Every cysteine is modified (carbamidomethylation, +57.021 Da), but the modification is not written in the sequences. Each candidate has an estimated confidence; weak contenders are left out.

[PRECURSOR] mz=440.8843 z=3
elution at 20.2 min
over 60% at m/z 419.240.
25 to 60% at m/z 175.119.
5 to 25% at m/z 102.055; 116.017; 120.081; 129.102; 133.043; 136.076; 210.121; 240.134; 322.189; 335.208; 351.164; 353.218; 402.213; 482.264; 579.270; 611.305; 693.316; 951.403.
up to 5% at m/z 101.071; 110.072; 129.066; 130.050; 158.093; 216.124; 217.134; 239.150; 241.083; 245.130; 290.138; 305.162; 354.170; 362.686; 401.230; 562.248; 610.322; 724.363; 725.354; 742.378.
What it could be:
#1 QKIEENCPFR [confident]
Mods: only the fixed ones | Monoisotopic mass: 1319.6292 Da | Error: +1.4 ppm | Bond coverage: 6 of 9 | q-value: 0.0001 | Organism: Toxoplasma gondii | Precursor neutral mass: 1319.631 Da | Order not fixed by the main ion series: Q1-I3
Marked peaks: 175.119 [y1], 322.189 [y2], 419.240 [y3], 210.121 [y3++], 579.270 [y4], 290.138 [y4++], 693.316 [y5], 951.403 [y7], 742.378 [b6], 158.093 [y1-NH3], 305.162 [y2-NH3], 401.230 [y3-H2O], 402.213 [y3-NH3], 562.248 [y4-NH3], 239.150 [b2-H2O], 240.134 [b2-NH3], 120.081 [b2-H2O++], 353.218 [b3-NH3], 482.264 [b4-NH3], 610.322 [b5-H2O], 611.305 [b5-NH3], 724.363 [b6-H2O], 725.354 [b6-NH3], 362.686 [b6-H2O++], 101.071 [a1], 217.134 [PF-CO internal], 245.130 [PF internal], 102.055 [immonium E], 133.043 [immonium C(cam)]

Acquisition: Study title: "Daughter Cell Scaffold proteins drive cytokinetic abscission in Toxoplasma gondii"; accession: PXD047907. Sampled organism(s): Toxoplasma gondii GT1. The study characterises Daughter Cell Scaffold proteins (DCS1, DCS2, PP2A-B2/DCS3) needed for cytokinetic abscission in Toxoplasma gondii tachyzoites. HA-tagged auxin-degradable strains and the parental Tir1 strain were used in anti-HA co-immunoprecipitations, with input and bound fractions analysed by mass spectrometry to find interacting partners. The sample: material: tachyzoites. Cleaved with trypsin. Data were collected on Q Exactive.